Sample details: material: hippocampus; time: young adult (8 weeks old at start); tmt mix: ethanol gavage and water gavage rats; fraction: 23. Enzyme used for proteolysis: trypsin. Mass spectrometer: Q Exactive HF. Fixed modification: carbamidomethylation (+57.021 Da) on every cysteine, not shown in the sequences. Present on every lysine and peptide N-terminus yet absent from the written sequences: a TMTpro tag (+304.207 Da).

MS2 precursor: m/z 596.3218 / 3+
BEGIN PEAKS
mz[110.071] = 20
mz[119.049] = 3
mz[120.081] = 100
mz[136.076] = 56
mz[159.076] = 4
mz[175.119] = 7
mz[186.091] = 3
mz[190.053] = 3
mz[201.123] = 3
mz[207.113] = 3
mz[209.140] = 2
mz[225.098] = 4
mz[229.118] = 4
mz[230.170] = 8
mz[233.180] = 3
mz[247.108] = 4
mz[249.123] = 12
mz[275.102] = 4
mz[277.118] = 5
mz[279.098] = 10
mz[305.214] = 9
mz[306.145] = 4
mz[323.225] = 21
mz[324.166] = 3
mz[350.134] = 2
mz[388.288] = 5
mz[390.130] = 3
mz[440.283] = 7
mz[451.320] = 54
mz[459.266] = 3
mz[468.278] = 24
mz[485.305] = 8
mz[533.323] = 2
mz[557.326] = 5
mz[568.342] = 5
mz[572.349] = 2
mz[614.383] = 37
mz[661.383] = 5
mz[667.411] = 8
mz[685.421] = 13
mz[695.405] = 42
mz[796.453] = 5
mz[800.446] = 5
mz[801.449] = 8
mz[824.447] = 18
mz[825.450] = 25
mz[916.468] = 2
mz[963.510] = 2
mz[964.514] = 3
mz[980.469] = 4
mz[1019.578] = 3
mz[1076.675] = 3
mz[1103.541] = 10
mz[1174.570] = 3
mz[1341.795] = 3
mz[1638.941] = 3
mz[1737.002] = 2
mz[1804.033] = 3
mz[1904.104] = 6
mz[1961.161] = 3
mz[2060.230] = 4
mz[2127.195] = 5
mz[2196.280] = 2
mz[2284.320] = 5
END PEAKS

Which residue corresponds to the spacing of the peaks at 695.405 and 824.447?
Taking the difference yields 129.042, in agreement with glutamate (E), residue mass 129.043.

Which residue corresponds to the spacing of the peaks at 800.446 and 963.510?
Measured gap 163.064 versus residue mass 163.063: a match to tyrosine (Y).

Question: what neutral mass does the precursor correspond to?
1785.944 Da; that is (m/z − 1.00728) times 3.

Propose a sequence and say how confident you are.
- YQVEYDAYK (0.99)

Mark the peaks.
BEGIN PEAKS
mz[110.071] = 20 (?)
mz[119.049] = 3 (?)
mz[120.081] = 100 (?)
mz[136.076] = 56 (immonium Y)
mz[159.076] = 4 (?)
mz[175.119] = 7 (?)
mz[186.091] = 3 (?)
mz[190.053] = 3 (?)
mz[201.123] = 3 (VE-CO internal)
mz[207.113] = 3 (?)
mz[209.140] = 2 (?)
mz[225.098] = 4 (?)
mz[229.118] = 4 (VE internal)
mz[230.170] = 8 (?)
mz[233.180] = 3 (?)
mz[247.108] = 4 (?)
mz[249.123] = 12 (?)
mz[275.102] = 4 (?)
mz[277.118] = 5 (?)
mz[279.098] = 10 (YD internal)
mz[305.214] = 9 (cleaved tag)
mz[306.145] = 4 (?)
mz[323.225] = 21 (?)
mz[324.166] = 3 (?)
mz[350.134] = 2 (YDA internal)
mz[388.288] = 5 (?)
mz[390.130] = 3 (?)
mz[440.283] = 7 (a1)
mz[451.320] = 54 (y1)
mz[459.266] = 3 (?)
mz[468.278] = 24 (b1)
mz[485.305] = 8 (?)
mz[533.323] = 2 (?)
mz[557.326] = 5 (?)
mz[568.342] = 5 (a2)
mz[572.349] = 2 (?)
mz[614.383] = 37 (y2)
mz[661.383] = 5 (?)
mz[667.411] = 8 (a3)
mz[685.421] = 13 (y3)
mz[695.405] = 42 (b3)
mz[796.453] = 5 (a4)
mz[800.446] = 5 (y4)
mz[801.449] = 8 (?)
mz[824.447] = 18 (b4)
mz[825.450] = 25 (?)
mz[916.468] = 2 (?)
mz[963.510] = 2 (y5)
mz[964.514] = 3 (?)
mz[980.469] = 4 (?)
mz[1019.578] = 3 (?)
mz[1076.675] = 3 (?)
mz[1103.541] = 10 (?)
mz[1174.570] = 3 (?)
mz[1341.795] = 3 (?)
mz[1638.941] = 3 (?)
mz[1737.002] = 2 (?)
mz[1804.033] = 3 (?)
mz[1904.104] = 6 (?)
mz[1961.161] = 3 (?)
mz[2060.230] = 4 (?)
mz[2127.195] = 5 (?)
mz[2196.280] = 2 (?)
mz[2284.320] = 5 (?)
END PEAKS

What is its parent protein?
Transmembrane protein 11, mitochondrial (Tmem11, B0BN86), residues 132 to 140.

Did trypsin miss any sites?
There are none.

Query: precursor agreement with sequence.
Taking 596.3218 as the calculated m/z, the error equals +0.1 ppm.

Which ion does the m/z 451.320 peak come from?
For m/z 451.320, the assignment is y1: the last residue (K), charge 1+.